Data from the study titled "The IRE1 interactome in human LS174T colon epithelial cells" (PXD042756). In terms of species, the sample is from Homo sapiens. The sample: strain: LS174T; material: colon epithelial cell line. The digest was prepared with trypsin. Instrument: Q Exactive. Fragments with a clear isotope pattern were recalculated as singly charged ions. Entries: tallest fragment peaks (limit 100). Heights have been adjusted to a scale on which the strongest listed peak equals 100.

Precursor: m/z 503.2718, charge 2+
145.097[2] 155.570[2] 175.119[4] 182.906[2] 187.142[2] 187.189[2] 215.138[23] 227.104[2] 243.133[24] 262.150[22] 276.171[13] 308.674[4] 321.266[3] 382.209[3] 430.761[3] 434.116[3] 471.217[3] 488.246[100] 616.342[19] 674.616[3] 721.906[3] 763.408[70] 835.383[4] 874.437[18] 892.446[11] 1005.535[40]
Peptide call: IEFKPESR
Reliability: very high, 99%
Alternatives: none close
Modifications: none
Formula: C45H72N12O14
Monoisotopic mass: 1004.5291 Da
Precursor mass error: -0.0 ppm
Intensity explained: 93%
Backbone bonds with an ion: 6 of 7
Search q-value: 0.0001
Source protein: Unconventional myosin-Ib (MYO1B, O43795)
Location: 284-291
Organism: Homo sapiens
Precursor neutral mass: 1004.529 Da
Specificity: one end was not made by the enzyme
Stretches of unproven order: P5-E6
Peak annotations:
y1 175.119
a2 215.138
PE internal 227.104
b2 243.133
y2 262.150
FK internal 276.171
y5^2+ 308.674
y6^2+ 382.209
y4-NH3 471.217
y4 488.246
y5 616.342
y6 763.408
y7-H2O 874.437
y7 892.446
parent 1005.535